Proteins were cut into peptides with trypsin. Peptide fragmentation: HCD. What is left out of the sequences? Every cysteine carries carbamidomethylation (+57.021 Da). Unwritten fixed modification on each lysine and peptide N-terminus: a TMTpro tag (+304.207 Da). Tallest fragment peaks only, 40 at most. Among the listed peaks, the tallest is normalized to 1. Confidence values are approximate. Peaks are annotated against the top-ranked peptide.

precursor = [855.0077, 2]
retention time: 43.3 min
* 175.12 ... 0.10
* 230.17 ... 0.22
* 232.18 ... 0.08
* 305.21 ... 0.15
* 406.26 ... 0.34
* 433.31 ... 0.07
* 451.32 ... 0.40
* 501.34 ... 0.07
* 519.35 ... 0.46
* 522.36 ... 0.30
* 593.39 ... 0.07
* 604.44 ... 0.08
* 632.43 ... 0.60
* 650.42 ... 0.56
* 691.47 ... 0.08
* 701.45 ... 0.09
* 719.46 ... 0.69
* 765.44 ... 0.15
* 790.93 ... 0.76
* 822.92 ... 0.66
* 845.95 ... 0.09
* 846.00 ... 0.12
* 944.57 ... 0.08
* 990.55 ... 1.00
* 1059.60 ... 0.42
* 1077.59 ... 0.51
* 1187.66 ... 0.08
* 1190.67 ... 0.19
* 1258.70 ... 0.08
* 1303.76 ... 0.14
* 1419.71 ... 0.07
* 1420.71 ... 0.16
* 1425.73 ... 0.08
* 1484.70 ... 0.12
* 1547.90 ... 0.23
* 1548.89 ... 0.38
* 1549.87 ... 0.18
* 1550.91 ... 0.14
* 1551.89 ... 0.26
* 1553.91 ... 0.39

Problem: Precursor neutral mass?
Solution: A neutral mass of 1708.001 Da follows from (m/z − 1.00728) × 2.

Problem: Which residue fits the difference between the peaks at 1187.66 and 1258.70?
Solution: Taking the difference yields 71.04, in agreement with alanine (A), residue mass 71.04.

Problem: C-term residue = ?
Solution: Lysine [K].

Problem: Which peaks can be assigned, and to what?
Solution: whole tag 305.21 | b1+ 406.26 | y1-H2O+ 433.31 | y1+ 451.32 | b2-H2O+ 501.34 | b2+ 519.35 | y2+ 522.36 | y3+ 593.39 | a3+ 604.44 | b3+ 632.43 | y4+ 650.42 | a4+ 691.47 | b4-H2O+ 701.45 | b4+ 719.46 | y5+ 765.44 | prec-H2O++ 846.00 | b6+ 944.57 | y7+ 990.55 | b7+ 1059.60 | y8+ 1077.59 | b9+ 1187.66 | y9+ 1190.67 | b10+ 1258.70 | y10+ 1303.76

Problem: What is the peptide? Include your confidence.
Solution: TLLSPQDGAAK, 99%

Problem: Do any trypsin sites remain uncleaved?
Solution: None were missed.

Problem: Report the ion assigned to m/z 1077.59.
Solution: m/z 1077.59 = y8+; the last 8 residues (SPQDGAAK), charge 1+.

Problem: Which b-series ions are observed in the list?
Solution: b1, b2, b3, b4, b6, b7, b9 and b10.